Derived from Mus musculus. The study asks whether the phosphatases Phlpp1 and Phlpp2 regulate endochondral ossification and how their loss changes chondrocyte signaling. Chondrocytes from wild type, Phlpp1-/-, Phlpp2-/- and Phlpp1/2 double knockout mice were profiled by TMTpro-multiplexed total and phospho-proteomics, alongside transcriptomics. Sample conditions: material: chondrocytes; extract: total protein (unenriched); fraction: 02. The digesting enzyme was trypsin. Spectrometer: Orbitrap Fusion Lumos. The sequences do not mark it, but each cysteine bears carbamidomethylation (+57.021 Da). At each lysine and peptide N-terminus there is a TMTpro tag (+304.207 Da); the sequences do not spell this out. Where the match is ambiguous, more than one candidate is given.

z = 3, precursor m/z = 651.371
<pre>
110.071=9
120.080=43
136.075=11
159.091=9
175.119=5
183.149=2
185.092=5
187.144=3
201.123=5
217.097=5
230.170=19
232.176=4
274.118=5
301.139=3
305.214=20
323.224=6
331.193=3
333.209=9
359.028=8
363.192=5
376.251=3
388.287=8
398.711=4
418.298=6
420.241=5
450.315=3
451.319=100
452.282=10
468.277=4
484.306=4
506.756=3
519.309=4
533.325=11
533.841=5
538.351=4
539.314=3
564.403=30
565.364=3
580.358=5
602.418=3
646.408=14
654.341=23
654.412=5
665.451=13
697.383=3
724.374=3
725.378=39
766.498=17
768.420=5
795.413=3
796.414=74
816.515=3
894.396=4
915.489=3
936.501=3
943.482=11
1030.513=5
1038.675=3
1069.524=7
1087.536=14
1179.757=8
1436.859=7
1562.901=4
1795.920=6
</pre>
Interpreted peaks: 451.319 [y1]; 564.403 [y2]; 665.451 [y3]; 766.498 [y4]; 452.282 [b1]; 539.314 [b2]; 654.341 [b3]; 725.378 [b4]; 796.414 [b5]; 943.482 [b6]; 1030.513 [b7]; 1087.536 [b8]; 1069.524 [b8-H2O]; 697.383 [a4]; 768.420 [a5]; 915.489 [a6]; 201.123 [int(VT)]; 120.080 [Imm-F]; 305.214 [cleaved tag]
Peptide matches:
#1 FSDAAFSGVTTLK	secure, 99%
Monoisotopic mass: 1951.0912 Da; Intensity explained: 63%; Bonds covered: 12 of 12; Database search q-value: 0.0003; Taxon: Mus musculus; Observed mass: 1951.091 Da; Order not shown by the fragments: none